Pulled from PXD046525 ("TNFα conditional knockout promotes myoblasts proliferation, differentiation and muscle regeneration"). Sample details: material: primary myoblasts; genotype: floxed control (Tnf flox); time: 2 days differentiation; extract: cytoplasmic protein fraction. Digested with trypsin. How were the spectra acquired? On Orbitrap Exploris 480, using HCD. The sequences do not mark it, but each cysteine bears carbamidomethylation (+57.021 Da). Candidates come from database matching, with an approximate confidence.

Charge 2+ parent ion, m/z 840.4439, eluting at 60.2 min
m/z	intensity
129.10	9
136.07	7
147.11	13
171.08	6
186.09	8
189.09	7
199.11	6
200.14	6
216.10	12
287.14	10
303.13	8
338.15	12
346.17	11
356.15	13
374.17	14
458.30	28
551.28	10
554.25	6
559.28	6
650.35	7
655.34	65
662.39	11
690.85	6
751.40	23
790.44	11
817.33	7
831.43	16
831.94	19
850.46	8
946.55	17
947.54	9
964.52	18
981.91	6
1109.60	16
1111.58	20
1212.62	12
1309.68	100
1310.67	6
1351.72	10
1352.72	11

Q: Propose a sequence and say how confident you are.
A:
1. QSLGGQYGVQGFPTIK, probability 99%

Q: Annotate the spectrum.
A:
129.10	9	y(1)-H2O
136.07	7	Imm-Y
147.11	13	y(1)
171.08	6	n/a
186.09	8	n/a
189.09	7	n/a
199.11	6	n/a
200.14	6	n/a
216.10	12	b(2)
287.14	10	n/a
303.13	8	n/a
338.15	12	n/a
346.17	11	n/a
356.15	13	n/a
374.17	14	n/a
458.30	28	y(4)
551.28	10	n/a
554.25	6	b(6)-NH3
559.28	6	n/a
650.35	7	n/a
655.34	65	n/a
662.39	11	y(6)
690.85	6	n/a
751.40	23	n/a
790.44	11	y(7)
817.33	7	n/a
831.43	16	precursor-H2O++
831.94	19	precursor-NH3++
850.46	8	n/a
946.55	17	y(9)
947.54	9	n/a
964.52	18	n/a
981.91	6	n/a
1109.60	16	y(10)
1111.58	20	n/a
1212.62	12	n/a
1309.68	100	n/a
1310.67	6	n/a
1351.72	10	n/a
1352.72	11	n/a

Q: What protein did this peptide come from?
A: Protein disulfide-isomerase A6 (Pdia6, Q922R8), residues 87 to 102.